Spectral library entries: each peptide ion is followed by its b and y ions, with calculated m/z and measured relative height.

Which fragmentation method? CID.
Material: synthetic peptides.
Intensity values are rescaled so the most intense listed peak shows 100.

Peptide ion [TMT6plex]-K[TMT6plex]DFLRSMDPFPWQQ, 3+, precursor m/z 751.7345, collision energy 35
275.135|2.0 <y2>
351.731|4.0 <b2 2+>
558.267|15.0 <y4>
559.858|3.0 <b5 2+>
587.428|3.0 <b1>
603.374|2.0 <b6 2+>
646.298|2.0 <y10 2+>
668.894|4.0 <b7 2+>
702.455|35.0 <b2>
705.336|1.0 <y5>
726.408|100.0 <b8 2+>
774.934|5.0 <b9 2+>
776.374|4.0 <y12 2+>
802.388|14.0 <y6>
833.888|1.0 <y13 2+>
848.468|75.0 <b10 2+>
849.523|15.0 <b3>
896.995|5.0 <b11 2+>
917.415|1.0 <y7>
990.034|30.0 <b12 2+>
1048.456|7.0 <y8>
1054.064|35.0 <b13 2+>
1451.808|2.0 <b8>

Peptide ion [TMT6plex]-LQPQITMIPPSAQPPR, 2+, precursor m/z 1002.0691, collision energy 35
343.254|10.0 <b1>
369.224|3.0 <y3>
471.313|32.0 <b2>
481.775|1.0 <y9 2+>
497.283|1.0 <y4>
568.366|2.0 <b3>
655.352|2.0 <y6>
696.424|9.0 <b4>
752.405|4.0 <y7>
809.508|12.0 <b5>
849.458|100.0 <y8>
910.556|8.0 <b6>
962.542|13.0 <y9>
1041.596|23.0 <b7>
1093.582|7.0 <y10>
1154.681|54.0 <b8>
1194.630|20.0 <y11>
1307.714|6.0 <y12>
1435.818|3.0 <b11>
1532.825|52.0 <y14>
1634.914|2.0 <b13>
1660.884|6.0 <y15>

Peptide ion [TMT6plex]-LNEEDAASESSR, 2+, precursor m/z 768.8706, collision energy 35
262.151|1.0 <y2>
343.254|7.0 <b1>
349.183|11.0 <y3>
457.297|7.0 <b2>
478.226|2.0 <y4>
565.258|4.0 <y5>
586.340|13.0 <b3>
636.295|5.0 <y6>
707.332|100.0 <y7>
715.382|14.0 <b4>
822.359|13.0 <y8>
830.409|96.0 <b5>
901.446|14.0 <b6>
951.401|16.0 <y9>
972.484|20.0 <b7>
1059.516|7.0 <b8>
1080.444|6.0 <y10>
1188.558|17.0 <b9>
1194.487|23.0 <y11>
1275.590|3.0 <b10>
1362.622|5.0 <b11>